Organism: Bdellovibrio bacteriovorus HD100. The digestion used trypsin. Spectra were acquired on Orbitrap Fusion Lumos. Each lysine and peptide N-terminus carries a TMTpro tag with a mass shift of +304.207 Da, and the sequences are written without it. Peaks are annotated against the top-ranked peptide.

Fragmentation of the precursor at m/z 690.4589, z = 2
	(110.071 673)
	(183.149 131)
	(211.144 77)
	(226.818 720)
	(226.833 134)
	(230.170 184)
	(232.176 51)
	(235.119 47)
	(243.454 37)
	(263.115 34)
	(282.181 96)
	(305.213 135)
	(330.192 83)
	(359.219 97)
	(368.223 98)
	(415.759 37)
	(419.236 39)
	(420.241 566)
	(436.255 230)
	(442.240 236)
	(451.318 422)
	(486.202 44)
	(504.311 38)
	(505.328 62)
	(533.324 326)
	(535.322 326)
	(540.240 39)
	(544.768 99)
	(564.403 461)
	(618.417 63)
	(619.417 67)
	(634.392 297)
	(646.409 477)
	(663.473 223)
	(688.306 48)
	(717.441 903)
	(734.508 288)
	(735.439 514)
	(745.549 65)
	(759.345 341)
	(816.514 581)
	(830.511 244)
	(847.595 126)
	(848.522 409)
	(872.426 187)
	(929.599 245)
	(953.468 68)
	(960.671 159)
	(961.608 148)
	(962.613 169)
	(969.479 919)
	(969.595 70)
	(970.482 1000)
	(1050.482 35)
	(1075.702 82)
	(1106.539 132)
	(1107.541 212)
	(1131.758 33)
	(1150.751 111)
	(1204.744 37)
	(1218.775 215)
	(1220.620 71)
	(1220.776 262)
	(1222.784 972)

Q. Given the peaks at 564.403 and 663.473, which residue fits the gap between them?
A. Delta = 99.070; match: valine (V) (residue mass 99.068).

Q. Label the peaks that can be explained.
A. y1+ +K 451.318 | y2+ +L 564.403 | y3+ +V 663.473 | y4+ +A 734.508 | y5+ +L 847.595 | y6+ +L 960.671 | b1+ +D 420.241 | b2+ +L 533.324 | b3+ +L 646.409 | b4+ +A 717.441 | b5+ +V 816.514 | b6+ +L 929.599 | a2+ 505.328 | a3+ 618.417 | tag ion 305.213

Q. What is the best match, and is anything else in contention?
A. DLLAVLK, very high, 99%

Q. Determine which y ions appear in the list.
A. y1, y2, y3, y4, y5 and y6.

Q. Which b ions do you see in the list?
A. b1, b2, b3, b4, b5 and b6.

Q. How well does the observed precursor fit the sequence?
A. Referenced to the computed m/z of 690.4595, the error is -0.9 ppm.

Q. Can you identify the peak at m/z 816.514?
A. m/z 816.514 corresponds to b5+, i.e. the first 5 residues (DLLAV), charge 1+.